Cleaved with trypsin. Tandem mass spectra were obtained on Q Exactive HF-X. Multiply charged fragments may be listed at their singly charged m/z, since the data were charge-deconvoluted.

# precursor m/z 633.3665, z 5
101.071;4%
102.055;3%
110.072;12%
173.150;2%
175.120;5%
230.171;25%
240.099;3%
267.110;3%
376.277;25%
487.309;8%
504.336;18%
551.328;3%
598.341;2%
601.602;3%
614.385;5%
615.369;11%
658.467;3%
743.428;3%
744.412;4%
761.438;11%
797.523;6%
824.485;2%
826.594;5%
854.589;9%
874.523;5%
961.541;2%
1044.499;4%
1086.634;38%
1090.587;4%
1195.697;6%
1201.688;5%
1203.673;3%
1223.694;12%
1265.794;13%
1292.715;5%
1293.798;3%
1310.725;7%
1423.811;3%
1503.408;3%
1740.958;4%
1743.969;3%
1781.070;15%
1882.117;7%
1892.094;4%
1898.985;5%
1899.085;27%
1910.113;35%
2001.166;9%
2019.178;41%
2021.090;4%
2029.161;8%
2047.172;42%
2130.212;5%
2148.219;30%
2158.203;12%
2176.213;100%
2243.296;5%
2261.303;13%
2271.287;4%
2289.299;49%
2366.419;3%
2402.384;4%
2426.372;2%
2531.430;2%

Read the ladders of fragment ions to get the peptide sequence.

Given a precursor m/z of 633.3665 and a charge of 5+, the neutral mass equals 3161.796 Da.

y ions, from the C-terminus, starting at water plus a proton (19.018):
y1 376.277: +357.259 = K(+229.16)
y2 504.336: +128.059 = Q
y4 761.438: +257.102 = a gap that may be A + W, or C(+57.02) + P, or E + Q (this step gives no order)
y5 874.523: +113.085 = L/I
The gap from the last y ion to the whole peptide (MH+) is 2288.28, which corresponds to an unresolved gap

b fragments, read from the N-terminus, starting with one proton (1.007):
b2 658.467: +657.460 = a gap that may be A + K(+229.16), after taking off the terminal +229.16 (this step gives no order)
b? 1086.634: +428.167 = an unresolved gap
b? 1223.694: +137.060 = H
b? 1310.725: +87.031 = S
b? 1423.811: +113.086 = L/I
b? 1781.070: +357.259 = K(+229.16)
b? 1910.113: +129.043 = E
b? 2047.172: +137.059 = H
b? 2176.213: +129.041 = E
b? 2289.299: +113.086 = L/I
b? 2402.384: +113.085 = L/I
b? 2531.430: +129.046 = E
Subtracting water and the last b ion from MH+: 613.36 = an unresolved gap

b 2531.430 plus y 504.336 differs from the neutral mass plus two protons by 128.04 = Q

Partial sequence: <657.460><428.167>HSLK[TMT6plex]EHELLEQQK[TMT6plex]. Each L may be isoleucine.

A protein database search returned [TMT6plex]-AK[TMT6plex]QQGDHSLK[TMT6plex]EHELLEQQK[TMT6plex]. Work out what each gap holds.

Gap 657.460 -> [TMT6plex]-AK[TMT6plex] (657.458)
Gap 428.167 -> QQGD (428.166)
Calculated mass 3161.797 Da; observed 3161.796 Da.

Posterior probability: 0.99
Peak annotations: Imm-Q at 101.071 | Imm-E at 102.055 | Imm-H at 110.072 | cleaved tag at 230.171 | int. EH at 267.110 | y1 at 376.277 | y2-NH3 at 487.309 | y2 at 504.336 | y3-H2O at 614.385 | y3-NH3 at 615.369 | b2 at 658.467 | y4-H2O at 743.428 | y4-NH3 at 744.412 | y4 at 761.438 | y5 at 874.523 | b6 at 1086.634 | a7 at 1195.697 | b15++ at 1201.688 | b7 at 1223.694 | b8-H2O at 1292.715 | b8 at 1310.725 | b9 at 1423.811 | b10 at 1781.070 | a11 at 1882.117 | b11-H2O at 1892.094 | b11 at 1910.113 | a12 at 2019.178 | b12-H2O at 2029.161 | b12 at 2047.172 | a13 at 2148.219 | b13-H2O at 2158.203 | b13 at 2176.213 | a14 at 2261.303 | b14-H2O at 2271.287 | b14 at 2289.299 | b15 at 2402.384 | b16 at 2531.430